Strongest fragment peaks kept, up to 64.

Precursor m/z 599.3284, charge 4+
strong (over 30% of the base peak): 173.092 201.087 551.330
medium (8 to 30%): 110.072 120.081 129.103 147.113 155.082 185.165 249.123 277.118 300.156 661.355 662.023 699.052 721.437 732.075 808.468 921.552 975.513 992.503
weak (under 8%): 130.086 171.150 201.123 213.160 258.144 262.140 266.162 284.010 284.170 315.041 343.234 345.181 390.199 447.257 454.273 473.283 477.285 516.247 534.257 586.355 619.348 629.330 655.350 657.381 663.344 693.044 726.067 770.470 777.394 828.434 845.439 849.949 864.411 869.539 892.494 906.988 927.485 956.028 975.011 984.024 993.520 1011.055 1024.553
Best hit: AEVIAGRMLKFSVFYRNQHK (confidence 99%)
Modified residues: none
Formula: C109H172N32O27S
Theoretical neutral mass: 2393.2790 Da
Error: +2.3 ppm
Explained intensity: 37%
Backbone bonds with an ion: 10 of 19
From protein: Phytanoyl-CoA hydroxylase-interacting protein-like (PHYHIPL, Q96FC7)
Residues the ladder does not order: A1-E2, G6-M8, L9-K10, F11-V13, Y15-Q18
Fragment matches: 201.087 b2 | 173.092 a2 | 129.103 y1-H2O | 300.156 b3 | 120.081 F immonium | 699.052 y17+++ | 732.075 y18+++ | 661.355 y16+++ | 110.072 H immonium | 992.503 y7 | 147.113 y1 | 130.086 y1-NH3 | 845.439 y6 | 266.162 y2-H2O | 956.028 y15++ | 663.344 y10++ | 828.434 b8 | 284.170 y2

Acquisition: The sample comes from Homo sapiens. The protease used was trypsin. The technique used to fragment the peptides was HCD.